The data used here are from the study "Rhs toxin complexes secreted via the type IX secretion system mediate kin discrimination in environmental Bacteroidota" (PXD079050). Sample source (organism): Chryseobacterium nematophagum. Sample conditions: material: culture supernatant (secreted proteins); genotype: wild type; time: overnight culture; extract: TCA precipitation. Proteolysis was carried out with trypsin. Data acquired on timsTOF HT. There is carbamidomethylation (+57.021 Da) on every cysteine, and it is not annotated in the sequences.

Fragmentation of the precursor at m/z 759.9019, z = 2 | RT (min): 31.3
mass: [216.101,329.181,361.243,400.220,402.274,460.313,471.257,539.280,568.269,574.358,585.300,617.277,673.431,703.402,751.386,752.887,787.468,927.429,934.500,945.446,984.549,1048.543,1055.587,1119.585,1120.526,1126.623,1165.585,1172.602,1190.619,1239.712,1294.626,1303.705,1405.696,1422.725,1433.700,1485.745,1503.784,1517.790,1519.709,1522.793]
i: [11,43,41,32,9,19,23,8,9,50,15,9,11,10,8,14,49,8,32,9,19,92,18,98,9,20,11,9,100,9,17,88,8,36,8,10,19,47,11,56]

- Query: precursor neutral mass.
  In daltons, 1517.789, from (m/z − 1.00728) × 2.

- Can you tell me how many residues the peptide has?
  Peptide length = 14 residues.

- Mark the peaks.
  [(361.243, "y(3)+ +TLK"), (460.313, "y(4)+ +V"), (574.358, "y(5)+ +N"), (673.431, "y(6)+ +V"), (787.468, "y(7)+ +N"), (934.500, "y(8)+ +M(ox)"), (1048.543, "y(9)+ +N"), (1119.585, "y(10)+ +A"), (1190.619, "y(11)+ +A"), (1303.705, "y(12)+ +I"), (216.101, "b(2)+ +SQ"), (329.181, "b(3)+ +I"), (400.220, "b(4)+ +A"), (471.257, "b(5)+ +A"), (585.300, "b(6)+ +N"), (945.446, "b(9)+ +M(ox)NV"), (984.549, "y(9)-CH4SO+"), (1055.587, "y(10)-CH4SO+"), (1126.623, "y(11)-CH4SO+"), (1172.602, "y(11)-H2O+"), (1239.712, "y(12)-CH4SO+"), (568.269, "b(6)-NH3+"), (927.429, "b(9)-H2O+"), (751.386, "prec-NH3++")]

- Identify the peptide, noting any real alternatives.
    SQIAANM(ox)NVNVTLK: almost certain

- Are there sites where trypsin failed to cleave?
  None.

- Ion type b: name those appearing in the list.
  b2, b3, b4, b5, b6 and b9.